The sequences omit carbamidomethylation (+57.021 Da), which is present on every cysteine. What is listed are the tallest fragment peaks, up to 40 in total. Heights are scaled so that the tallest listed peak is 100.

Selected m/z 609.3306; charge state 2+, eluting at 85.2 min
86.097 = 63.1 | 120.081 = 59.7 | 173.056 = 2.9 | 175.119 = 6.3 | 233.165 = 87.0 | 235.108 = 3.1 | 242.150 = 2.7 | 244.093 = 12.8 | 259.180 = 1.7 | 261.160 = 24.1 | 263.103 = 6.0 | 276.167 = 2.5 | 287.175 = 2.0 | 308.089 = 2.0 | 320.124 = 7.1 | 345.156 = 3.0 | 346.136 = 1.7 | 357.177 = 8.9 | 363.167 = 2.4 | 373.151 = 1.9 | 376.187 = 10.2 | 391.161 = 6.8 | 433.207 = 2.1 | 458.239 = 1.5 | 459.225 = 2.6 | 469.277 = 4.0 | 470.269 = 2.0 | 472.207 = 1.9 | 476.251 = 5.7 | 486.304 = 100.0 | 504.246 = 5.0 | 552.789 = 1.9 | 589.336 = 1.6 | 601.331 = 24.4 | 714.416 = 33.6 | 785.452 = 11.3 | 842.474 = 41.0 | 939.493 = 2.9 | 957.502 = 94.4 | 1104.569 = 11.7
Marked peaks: y1 175.119, y2 276.167, y4 486.304, y5 601.331, y6 714.416, y7 785.452, y8 842.474, y9 957.502, y10 1104.569, y10^2+ 552.789, b2 261.160, b3 376.187, b4 433.207, b5 504.246, y4-17 469.277, y9-18 939.493, a2 233.165, a5 476.251, internal-DG 173.056, internal-FD-28 235.108, internal-GAL 242.150, internal-DGA 244.093, internal-FD 263.103, internal-FDG 320.124, internal-DGAL 357.177, internal-FDGA 391.161, immonium L/I 86.097, immonium F 120.081
Shortlist:
1. LFDGALDPLTR (confidence 99%)
PTMs: none; Chemical formula: C55H88N14O17; Intensity explained: 96%; Bonds covered: 9 of 10

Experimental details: Sample conditions: organism: Ixodes scapularis; material: saliva. Enzymatic digestion was performed using trypsin. Instrument | Q Exactive.